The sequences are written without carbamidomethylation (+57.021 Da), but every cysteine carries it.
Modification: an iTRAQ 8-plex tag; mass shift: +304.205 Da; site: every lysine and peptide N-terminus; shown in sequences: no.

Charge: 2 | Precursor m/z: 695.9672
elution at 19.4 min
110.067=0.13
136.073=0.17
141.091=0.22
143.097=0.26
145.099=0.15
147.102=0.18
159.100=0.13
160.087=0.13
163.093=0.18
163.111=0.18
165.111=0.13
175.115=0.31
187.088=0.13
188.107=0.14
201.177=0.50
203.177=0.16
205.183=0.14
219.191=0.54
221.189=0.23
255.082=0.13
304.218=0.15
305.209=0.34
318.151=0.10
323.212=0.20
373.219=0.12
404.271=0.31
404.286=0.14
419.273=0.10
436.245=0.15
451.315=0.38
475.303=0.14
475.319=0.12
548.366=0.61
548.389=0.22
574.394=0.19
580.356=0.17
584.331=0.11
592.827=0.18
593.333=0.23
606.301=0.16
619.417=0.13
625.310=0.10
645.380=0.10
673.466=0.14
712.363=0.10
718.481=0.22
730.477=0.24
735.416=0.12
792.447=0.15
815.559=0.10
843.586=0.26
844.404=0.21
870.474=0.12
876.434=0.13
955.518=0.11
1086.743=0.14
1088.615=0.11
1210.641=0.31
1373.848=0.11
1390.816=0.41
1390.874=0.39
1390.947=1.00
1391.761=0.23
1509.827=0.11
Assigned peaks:
mz,ion
451.315,y1
548.366,y2
718.481,y4
404.286,b1
475.319,b2
574.394,b3
673.466,b4
730.477,b5
Candidate sequences:
1. VAVVGIPK, 0.99
Modifications: only the fixed ones; Molecular formula: C51[13C]14H115N15[15N]2O15; Precursor error: +2.1 ppm; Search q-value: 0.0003

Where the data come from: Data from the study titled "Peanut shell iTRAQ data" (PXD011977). Origin (species): Arachis hypogaea. Recorded for this sample: run type: fraction series; material: shell; extract: high-pH reversed-phase peptide fraction; itraq channels: mixed treatment conditions. For digestion, trypsin was used. Instrument of acquisition: TripleTOF 5600.